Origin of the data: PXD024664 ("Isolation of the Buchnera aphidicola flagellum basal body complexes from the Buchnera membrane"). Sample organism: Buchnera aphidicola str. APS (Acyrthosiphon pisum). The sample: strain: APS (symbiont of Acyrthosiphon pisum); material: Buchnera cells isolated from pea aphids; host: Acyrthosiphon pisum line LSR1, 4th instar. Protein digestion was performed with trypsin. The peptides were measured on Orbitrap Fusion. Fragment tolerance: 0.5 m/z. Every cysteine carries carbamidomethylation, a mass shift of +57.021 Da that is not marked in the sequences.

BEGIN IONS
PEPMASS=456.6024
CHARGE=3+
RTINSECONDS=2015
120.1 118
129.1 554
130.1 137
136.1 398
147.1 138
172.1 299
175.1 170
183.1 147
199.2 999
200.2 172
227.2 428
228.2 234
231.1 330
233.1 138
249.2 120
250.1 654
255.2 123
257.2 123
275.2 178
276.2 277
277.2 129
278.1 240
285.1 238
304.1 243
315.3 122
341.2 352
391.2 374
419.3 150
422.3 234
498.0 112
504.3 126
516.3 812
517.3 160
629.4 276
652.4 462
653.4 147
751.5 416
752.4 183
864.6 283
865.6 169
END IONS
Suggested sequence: LINYLVTEFKK
Match confidence: 0.99
Close rivals: n/a
Formula: C66H106N14O17
Calculated mass: 1366.7860 Da
Precursor mass error: -0.5 ppm
Backbone bonds with an ion: 10 of 10
From protein: Chaperone protein DnaK (dnaK, O32464)
Precursor neutral mass: 1366.785 Da
What each peak is: 199.2 a2, 129.1 y1-H2O, 652.4 y5, 227.2 b2, 751.5 y6, 136.1 immonium Y, 341.2 b3, 864.6 y7, 276.2 y4(2+), 422.3 y3, 752.4 y6 isotope, 275.2 y2, 865.6 y7 isotope, 419.3 y10(3+), 653.4 y5 isotope, 147.1 y1, 504.3 b4, 257.2 y2-H2O, 120.1 immonium F